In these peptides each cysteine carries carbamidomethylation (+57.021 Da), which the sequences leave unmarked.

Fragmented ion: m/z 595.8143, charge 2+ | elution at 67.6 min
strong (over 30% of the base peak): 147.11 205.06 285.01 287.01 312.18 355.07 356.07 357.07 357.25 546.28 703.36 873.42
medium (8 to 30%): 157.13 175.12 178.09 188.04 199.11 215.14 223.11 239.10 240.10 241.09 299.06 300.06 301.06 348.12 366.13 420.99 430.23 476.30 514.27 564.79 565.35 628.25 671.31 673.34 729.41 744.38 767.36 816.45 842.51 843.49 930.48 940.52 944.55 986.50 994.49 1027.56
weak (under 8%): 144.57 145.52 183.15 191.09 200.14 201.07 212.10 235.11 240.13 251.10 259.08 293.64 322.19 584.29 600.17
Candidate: YSDFIAHPIK
Confidence in the match: secure
Also possible: none in contention
Modifications: none; Chemical formula: C57H83N13O15; Mass error: +0.7 ppm; Explained intensity: 16%; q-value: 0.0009; Organism: Bdellovibrio bacteriovorus; Observed mass: 1189.614 Da; Order taken from the database: F4-I5, A6-H7, P8-I9
Fragment assignments: y1 147.11, a2 223.11, b2 251.10, b3-18 348.12, y3 357.25, b3 366.13, y4-18 476.30, y9^2 514.27, y5 565.35, y8 940.52, y9 1027.56

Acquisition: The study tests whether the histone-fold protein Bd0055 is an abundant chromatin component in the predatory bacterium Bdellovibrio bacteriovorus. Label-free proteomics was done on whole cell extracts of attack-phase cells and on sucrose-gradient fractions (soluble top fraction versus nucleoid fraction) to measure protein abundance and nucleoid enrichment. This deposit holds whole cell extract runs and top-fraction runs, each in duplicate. The sample: organism: Bdellovibrio bacteriovorus; material: cells; extract: whole cell extract; method: Q Exactive, HCD, 120 min gradient. The proteins underwent trypsin digestion. Peptide fragmentation: HCD.